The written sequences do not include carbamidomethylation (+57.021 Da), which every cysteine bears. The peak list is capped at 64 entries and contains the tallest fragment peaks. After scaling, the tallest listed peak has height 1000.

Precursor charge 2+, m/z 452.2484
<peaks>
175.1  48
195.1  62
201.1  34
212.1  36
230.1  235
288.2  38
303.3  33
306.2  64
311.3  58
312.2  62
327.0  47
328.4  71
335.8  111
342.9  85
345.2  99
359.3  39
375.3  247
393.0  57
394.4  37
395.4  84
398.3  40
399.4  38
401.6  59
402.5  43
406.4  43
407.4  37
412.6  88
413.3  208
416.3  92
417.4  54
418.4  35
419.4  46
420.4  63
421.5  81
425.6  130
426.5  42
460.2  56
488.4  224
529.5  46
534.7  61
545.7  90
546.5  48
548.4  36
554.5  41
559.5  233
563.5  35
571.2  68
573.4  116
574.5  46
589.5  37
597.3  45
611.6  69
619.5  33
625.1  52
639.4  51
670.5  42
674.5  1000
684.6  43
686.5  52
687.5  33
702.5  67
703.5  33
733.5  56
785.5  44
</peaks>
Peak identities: y1 = 175.1 | b2-18 = 212.1 | b2 = 230.1 | y2 = 288.2 | b3 = 345.2 | y3 = 375.3 | b4-18 = 398.3 | b4 = 416.3 | y4 = 488.4 | b5 = 529.5 | y5 = 559.5 | y6 = 674.5 | y7-17 = 785.5
Call: TQDALSIR
Confidence in the match: 99%
Calculated mass: 902.4821 Da | Intensity explained: 44% | Backbone bonds with an ion: 6 of 7 | Precursor neutral mass: 902.482 Da | Order not shown by the fragments: T1-Q2

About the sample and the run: The sample was digested using trypsin. Fragment masses are of low resolution, good to about 0.5 m/z.